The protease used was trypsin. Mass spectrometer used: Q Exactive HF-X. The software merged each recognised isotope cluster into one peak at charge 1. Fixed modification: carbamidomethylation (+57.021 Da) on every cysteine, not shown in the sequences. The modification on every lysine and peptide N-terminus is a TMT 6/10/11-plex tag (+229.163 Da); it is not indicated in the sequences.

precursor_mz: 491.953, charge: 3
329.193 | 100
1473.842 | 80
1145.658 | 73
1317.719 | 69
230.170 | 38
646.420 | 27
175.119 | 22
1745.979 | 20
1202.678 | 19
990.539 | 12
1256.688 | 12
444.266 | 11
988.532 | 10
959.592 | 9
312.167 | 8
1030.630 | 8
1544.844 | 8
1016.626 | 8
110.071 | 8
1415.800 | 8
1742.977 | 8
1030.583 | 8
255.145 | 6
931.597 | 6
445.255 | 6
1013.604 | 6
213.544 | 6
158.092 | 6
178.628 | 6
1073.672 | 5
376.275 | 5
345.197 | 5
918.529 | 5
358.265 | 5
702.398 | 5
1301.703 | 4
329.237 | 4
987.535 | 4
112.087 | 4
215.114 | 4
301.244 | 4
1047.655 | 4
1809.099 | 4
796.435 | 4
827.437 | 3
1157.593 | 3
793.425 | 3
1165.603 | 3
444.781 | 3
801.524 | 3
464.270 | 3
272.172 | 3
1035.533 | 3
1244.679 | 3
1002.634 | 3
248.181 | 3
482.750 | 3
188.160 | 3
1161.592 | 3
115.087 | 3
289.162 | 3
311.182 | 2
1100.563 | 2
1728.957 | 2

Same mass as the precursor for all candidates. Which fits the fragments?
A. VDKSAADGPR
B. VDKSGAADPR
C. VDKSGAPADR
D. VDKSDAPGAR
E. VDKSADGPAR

The answer is A, VDKSAADGPR.

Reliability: firm
Explained peaks: y1 175.119, y2 272.172, y3 329.193, y8 1030.583, b1 329.237, b2 444.266, b3 801.524, b4(2+) 444.781, b5 959.592, b6 1030.630, b7 1145.658, b8 1202.678, y1-NH3 158.092, y2-NH3 255.145, y3-H2O 311.182, y3-NH3 312.167, b6-NH3 1013.604, a1 301.244, a5 931.597, a6 1002.634, precursor 1473.842, imm R-NH3 112.087, tag ion 230.170